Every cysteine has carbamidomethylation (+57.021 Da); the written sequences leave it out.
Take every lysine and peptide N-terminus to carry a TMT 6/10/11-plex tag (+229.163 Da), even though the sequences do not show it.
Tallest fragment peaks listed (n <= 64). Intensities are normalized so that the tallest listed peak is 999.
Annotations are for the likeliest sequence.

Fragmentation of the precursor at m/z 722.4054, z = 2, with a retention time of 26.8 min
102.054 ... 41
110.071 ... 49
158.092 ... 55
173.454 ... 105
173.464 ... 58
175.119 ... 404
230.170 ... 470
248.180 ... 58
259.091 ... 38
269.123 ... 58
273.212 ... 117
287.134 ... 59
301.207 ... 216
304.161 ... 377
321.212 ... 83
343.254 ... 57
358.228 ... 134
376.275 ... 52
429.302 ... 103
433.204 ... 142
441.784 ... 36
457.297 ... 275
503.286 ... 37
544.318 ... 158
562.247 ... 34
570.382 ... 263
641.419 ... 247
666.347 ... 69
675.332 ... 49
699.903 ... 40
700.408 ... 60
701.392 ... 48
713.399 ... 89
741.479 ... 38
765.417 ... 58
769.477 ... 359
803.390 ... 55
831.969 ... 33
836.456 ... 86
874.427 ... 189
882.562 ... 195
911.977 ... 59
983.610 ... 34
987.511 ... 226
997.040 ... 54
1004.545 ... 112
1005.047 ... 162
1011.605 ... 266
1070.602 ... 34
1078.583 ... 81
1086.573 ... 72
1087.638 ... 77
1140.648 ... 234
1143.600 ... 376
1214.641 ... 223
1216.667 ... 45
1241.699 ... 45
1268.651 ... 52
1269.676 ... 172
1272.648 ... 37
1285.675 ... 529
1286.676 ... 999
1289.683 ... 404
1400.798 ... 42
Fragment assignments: y1 +R (175.12); y2 +E (304.16); y3 +E (433.20); y4 +E (562.25); y5 +L (675.33); y6 +Q (803.39); y7 +A (874.43); y8 +L (987.51); y9 +V (1086.57); y10 +G (1143.60); b1 +A (301.21); b2 +G (358.23); b3 +V (457.30); b4 +L (570.38); b5 +A (641.42); b6 +Q (769.48); b7 +L (882.56); b8 +E (1011.61); b9 +E (1140.65); y1-NH3 (158.09); y2-NH3 (287.13); a1 (273.21); a3 (429.30); a6 (741.48); a8 (983.61); precursor-H2O++ (713.40); internal-EE (259.09); imm E (102.05); intact tag (230.17)
Ranking:
- AGVLAQLEEER: 99%
Modifications: only the fixed ones; Elemental formula: C59[13C]4H107N16[15N]O21; Calculated mass: 1442.7932 Da; Mass error: +2.1 ppm; Matched intensity: 55%; Bond coverage: 10 of 10; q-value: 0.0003; Organism: Homo sapiens; Observed mass: 1442.796 Da; Order taken from the database: none

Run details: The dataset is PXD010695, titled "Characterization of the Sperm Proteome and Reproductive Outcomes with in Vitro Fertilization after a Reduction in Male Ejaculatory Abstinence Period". The origin of the sample is Homo sapiens. Sample details: material: sperm from semen; clinical group: normal. Proteins were cut into peptides with trypsin. Spectra were acquired by HCD fragmentation; the instrument was Orbitrap Fusion.